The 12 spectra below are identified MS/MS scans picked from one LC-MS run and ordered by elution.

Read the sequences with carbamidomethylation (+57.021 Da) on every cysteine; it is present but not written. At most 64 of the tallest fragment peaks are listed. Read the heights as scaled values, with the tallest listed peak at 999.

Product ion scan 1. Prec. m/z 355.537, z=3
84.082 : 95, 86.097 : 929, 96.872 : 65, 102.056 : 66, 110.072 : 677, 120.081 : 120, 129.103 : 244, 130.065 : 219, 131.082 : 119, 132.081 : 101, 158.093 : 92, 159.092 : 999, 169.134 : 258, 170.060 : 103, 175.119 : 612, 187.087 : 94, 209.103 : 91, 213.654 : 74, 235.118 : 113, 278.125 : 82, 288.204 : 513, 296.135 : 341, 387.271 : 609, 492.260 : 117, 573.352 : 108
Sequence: SAHPVWVIR
P(correct): 0.99
Bond coverage: 5 of 8; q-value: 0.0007
Peak annotations: 86.097 is imm(L/I), 110.072 is imm(H), 131.082 is a2, 158.093 is y1-NH3, 159.092 is imm(W), 175.119 is y1, 209.103 is int. AH, 235.118 is int. HP, 278.125 is b3-H2O, 288.204 is y2, 296.135 is b3, 387.271 is y3, 492.260 is b5, 573.352 is y4

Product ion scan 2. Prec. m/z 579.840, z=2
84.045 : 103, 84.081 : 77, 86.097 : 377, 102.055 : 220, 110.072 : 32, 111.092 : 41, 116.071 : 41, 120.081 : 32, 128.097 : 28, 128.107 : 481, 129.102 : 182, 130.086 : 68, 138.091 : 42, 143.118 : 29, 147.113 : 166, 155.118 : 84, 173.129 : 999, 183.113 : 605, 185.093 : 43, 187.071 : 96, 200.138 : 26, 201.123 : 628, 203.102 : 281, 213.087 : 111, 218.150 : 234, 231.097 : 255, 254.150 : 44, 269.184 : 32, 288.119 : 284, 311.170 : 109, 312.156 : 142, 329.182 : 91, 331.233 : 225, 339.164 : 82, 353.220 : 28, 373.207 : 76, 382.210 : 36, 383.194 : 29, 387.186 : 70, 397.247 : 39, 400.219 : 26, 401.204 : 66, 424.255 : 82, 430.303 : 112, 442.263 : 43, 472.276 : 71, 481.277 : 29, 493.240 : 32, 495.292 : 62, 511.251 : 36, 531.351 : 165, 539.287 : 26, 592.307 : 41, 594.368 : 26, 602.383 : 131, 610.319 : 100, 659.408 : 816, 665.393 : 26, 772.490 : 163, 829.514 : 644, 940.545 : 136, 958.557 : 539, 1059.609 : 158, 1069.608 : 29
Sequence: VTEGLGATVLAK
P(correct): 0.99
Bond coverage: 11 of 11; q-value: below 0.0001
Peak annotations: 84.045 is imm(E-H2O), 84.081 is imm(K-NH3), 86.097 is imm(L/I), 102.055 is imm(E), 129.102 is y1-H2O, 130.086 is y1-NH3, 147.113 is y1, 173.129 is a2, 183.113 is b2-H2O, 187.071 is int. EG, 200.138 is y2-H2O, 201.123 is b2, 203.102 is int. TE-CO, 213.087 is int. TE-H2O, 218.150 is y2, 231.097 is int. TE, 288.119 is int. TEG, 312.156 is b3-H2O, 329.182 is int. GATV, 331.233 is y3, 387.186 is b4, 401.204 is int. TEGL, 430.303 is y4, 531.351 is y5, 539.287 is b6-H2O, 602.383 is y6, 610.319 is b7-H2O, 659.408 is y7, 772.490 is y8, 829.514 is y9, 940.545 is y10-H2O, 958.557 is y10, 1059.609 is y11

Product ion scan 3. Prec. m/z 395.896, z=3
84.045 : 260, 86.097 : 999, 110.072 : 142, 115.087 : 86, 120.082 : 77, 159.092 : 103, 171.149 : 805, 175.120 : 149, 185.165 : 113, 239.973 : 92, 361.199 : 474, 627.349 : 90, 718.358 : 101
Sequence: VVLRDIEWR
P(correct): 0.90
Bond coverage: 3 of 8; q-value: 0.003
Peak annotations: 84.045 is imm(E-H2O), 86.097 is imm(L/I), 159.092 is imm(W), 171.149 is a2, 175.120 is y1, 361.199 is y2, 718.358 is y5

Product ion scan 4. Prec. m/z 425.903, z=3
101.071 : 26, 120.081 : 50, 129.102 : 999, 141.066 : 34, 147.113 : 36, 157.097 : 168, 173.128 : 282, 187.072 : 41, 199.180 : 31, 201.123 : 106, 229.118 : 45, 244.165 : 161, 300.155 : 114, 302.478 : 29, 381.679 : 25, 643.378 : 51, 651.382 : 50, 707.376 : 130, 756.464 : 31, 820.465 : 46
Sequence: GVADLLDAVM[Oxidation]KK
P(correct): 0.90
Bond coverage: 4 of 11; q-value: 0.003
Peak annotations: 129.102 is a2, 147.113 is y1, 157.097 is b2, 187.072 is int. AD, 201.123 is int. DL-CO, 229.118 is int. DL, 300.155 is int. ADL, 643.378 is y6-CH4SO, 707.376 is y6, 756.464 is y7-CH4SO, 820.465 is y7

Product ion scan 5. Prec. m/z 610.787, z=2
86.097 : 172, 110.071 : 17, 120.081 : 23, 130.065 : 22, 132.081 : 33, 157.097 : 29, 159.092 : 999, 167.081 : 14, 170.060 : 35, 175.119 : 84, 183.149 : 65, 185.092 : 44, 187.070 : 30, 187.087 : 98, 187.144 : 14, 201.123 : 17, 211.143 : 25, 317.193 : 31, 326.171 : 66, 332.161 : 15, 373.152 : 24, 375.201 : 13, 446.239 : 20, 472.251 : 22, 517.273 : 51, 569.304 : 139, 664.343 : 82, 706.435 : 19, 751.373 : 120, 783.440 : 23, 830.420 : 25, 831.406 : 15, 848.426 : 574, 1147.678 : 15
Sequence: DAWPSFAEAAR
P(correct): 0.99
Bond coverage: 8 of 10; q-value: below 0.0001
Peak annotations: 120.081 is imm(F), 157.097 is int. PS-CO, 159.092 is imm(W), 167.081 is int. PS-H2O, 175.119 is y1, 185.092 is int. PS, 187.070 is b2, 317.193 is y3, 332.161 is int. PSF, 373.152 is b3, 446.239 is y4, 517.273 is y5, 664.343 is y6, 751.373 is y7, 830.420 is y8-H2O, 831.406 is y8-NH3, 848.426 is y8

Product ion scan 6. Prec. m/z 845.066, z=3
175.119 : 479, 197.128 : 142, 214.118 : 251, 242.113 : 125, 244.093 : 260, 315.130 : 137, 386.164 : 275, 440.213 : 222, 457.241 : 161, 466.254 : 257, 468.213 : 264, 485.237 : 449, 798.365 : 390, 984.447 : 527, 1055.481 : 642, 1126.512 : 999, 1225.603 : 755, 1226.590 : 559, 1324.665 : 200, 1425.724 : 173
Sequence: AAENVASGYSSATVVAAWMNSPGHR
P(correct): 0.90
Bond coverage: 11 of 24; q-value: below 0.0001
Peak annotations: 175.119 is y1, 214.118 is int. NV, 242.113 is int. SPG, 244.093 is int. EN, 315.130 is int. AEN, 386.164 is b4, 457.241 is a5, 466.254 is y4, 468.213 is b5-NH3, 485.237 is b5, 798.365 is y7, 984.447 is y8, 1055.481 is y9, 1126.512 is y10, 1225.603 is y11, 1324.665 is y12, 1425.724 is y13

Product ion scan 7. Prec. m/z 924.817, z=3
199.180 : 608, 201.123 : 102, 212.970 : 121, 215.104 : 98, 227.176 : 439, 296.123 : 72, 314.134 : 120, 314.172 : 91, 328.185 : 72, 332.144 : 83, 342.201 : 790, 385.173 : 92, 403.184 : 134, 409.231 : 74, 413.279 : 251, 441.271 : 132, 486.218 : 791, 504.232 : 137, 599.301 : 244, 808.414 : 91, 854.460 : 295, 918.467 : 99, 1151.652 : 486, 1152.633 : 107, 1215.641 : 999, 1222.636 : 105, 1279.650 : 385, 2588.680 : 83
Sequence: LLDVVTPLTQEHFGPGVDAGLGFPHR
P(correct): 0.90
Bond coverage: 7 of 25; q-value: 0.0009
Peak annotations: 199.180 is a2, 227.176 is b2, 314.172 is int. DVV, 328.185 is int. LDV, 342.201 is b3, 409.231 is y3, 413.279 is a4, 441.271 is b4, 854.460 is y8, 1222.636 is y12, 1279.650 is y13

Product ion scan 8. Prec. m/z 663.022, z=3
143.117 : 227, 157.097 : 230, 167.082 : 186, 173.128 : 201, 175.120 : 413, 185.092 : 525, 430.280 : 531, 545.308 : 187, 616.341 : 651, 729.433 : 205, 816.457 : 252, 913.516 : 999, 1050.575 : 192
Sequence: VAYEQIDALAPSIADAALR
P(correct): 0.90
Bond coverage: 7 of 18; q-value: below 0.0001
Peak annotations: 143.117 is a2, 157.097 is int. PS-CO, 167.082 is int. PS-H2O, 175.120 is y1, 185.092 is int. PS, 430.280 is y4, 545.308 is y5, 616.341 is y6, 729.433 is y7, 816.457 is y8, 913.516 is y9

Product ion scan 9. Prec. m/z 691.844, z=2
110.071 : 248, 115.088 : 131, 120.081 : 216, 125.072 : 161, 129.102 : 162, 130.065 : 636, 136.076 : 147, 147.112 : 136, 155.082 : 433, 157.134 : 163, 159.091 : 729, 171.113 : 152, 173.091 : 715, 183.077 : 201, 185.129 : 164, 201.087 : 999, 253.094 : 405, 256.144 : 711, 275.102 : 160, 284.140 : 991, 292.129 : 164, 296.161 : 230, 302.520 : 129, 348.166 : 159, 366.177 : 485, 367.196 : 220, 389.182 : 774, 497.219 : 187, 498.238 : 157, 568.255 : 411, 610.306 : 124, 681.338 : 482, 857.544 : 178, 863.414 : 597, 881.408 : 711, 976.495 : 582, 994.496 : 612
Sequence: EALAMIHDLPWS
P(correct): 0.90
Bond coverage: 3 of 11; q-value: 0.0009
Peak annotations: 110.071 is imm(H), 157.134 is int. AL-CO, 159.091 is imm(W), 173.091 is a2, 183.077 is b2-H2O, 185.129 is int. AL, 201.087 is b2, 253.094 is int. HD, 256.144 is int. PW-CO, 284.140 is int. PW, 292.129 is y2, 296.161 is b3-H2O, 366.177 is int. IHD, 367.196 is b4-H2O, 389.182 is y3, 497.219 is int. MIHD, 498.238 is b5-H2O, 863.414 is b8-H2O, 976.495 is b9-H2O, 994.496 is b9

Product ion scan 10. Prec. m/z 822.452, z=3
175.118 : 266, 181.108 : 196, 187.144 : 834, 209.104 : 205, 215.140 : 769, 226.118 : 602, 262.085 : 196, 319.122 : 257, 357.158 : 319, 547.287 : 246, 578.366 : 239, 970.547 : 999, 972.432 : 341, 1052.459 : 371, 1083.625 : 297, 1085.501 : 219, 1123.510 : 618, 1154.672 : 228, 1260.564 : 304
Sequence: ITCWADPGALLLALPTGHPVHIL
P(correct): 0.90
Bond coverage: 7 of 22; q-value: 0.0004
Peak annotations: 187.144 is a2, 215.140 is b2, 226.118 is int. PGA, 262.085 is int. TC, 357.158 is b3-H2O, 578.366 is y5, 970.547 is y9, 972.432 is b9, 1083.625 is y10, 1085.501 is b10, 1154.672 is y11

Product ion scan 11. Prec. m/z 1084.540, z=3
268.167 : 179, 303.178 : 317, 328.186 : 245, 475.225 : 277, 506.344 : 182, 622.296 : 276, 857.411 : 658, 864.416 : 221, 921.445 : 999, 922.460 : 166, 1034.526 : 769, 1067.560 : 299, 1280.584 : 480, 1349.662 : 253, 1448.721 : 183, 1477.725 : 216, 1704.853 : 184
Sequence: VGGFVGSADGFTGQPAVINGASEVLGEIFGDAGR
P(correct): 0.90
Bond coverage: 10 of 33; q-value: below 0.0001
Peak annotations: 268.167 is int. PAV, 303.178 is y3, 475.225 is y5, 622.296 is y6, 864.416 is y8, 921.445 is y9, 1034.526 is y10, 1280.584 is b14, 1349.662 is y13, 1477.725 is y15, 1704.853 is y17

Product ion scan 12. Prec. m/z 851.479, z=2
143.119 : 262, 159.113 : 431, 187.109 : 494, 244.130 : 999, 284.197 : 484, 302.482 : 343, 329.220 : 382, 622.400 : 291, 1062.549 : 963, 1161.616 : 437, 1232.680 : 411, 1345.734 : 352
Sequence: SVGLLAVVDDILSAAMK
P(correct): 0.90
Bond coverage: 6 of 16; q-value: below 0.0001
Peak annotations: 159.113 is a2, 187.109 is b2, 244.130 is b3, 284.197 is int. GLL, 622.400 is b7-H2O, 1062.549 is y10, 1161.616 is y11, 1232.680 is y12, 1345.734 is y13

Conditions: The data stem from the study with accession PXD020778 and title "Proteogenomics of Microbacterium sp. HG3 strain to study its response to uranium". The sample analysed here came from Microbacterium sp. Experimental condition: strain: HG3. enzyme=trypsin. The mass spectrometer was Q Exactive HF.